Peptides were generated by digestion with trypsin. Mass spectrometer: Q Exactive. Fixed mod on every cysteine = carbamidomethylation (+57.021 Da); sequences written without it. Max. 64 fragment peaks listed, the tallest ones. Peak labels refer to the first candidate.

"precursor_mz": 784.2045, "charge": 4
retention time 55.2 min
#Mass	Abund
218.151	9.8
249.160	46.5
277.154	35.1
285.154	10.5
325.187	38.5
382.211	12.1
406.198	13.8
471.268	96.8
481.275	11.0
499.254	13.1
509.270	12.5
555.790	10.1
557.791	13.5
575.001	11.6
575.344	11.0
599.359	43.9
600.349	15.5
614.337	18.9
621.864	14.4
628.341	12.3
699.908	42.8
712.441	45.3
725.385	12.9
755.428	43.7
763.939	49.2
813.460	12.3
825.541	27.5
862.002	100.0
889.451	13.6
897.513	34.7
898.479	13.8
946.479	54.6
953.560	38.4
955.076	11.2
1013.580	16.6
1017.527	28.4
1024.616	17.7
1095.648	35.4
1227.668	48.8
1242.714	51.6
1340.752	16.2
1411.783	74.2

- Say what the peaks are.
  a2 249.160 | b2 277.154 | internal VQG 285.154 | internal PVQ 325.187 | b3 406.198 | y4 471.268 | internal PVQGV 481.275 | b8++ 509.270 | b9++ 557.791 | y16+++ 575.001 | y5 599.359 | b10++ 614.337 | y11++ 621.864 | internal PVQGVF 628.341 | y13++ 699.908 | y6 712.441 | y14-NH3++ 755.428 | y14++ 763.939 | y15++ 813.460 | y16++ 862.002 | y17++ 897.513 | b8 1017.527 | y9 1024.616 | y10 1095.648 | b10 1227.668 | y11 1242.714 | b11 1340.752 | b12 1411.783

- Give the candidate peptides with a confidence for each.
  YLELLNRDPLLAPVQGVFAAQIIKPQAR (99%)

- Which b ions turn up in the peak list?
  b2, b3, b8, b9, b10, b11 and b12.

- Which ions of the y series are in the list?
  y4, y5, y6, y9, y10, y11, y13, y14, y15, y16 and y17.

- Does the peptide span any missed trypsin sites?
  After R7; 1 in total.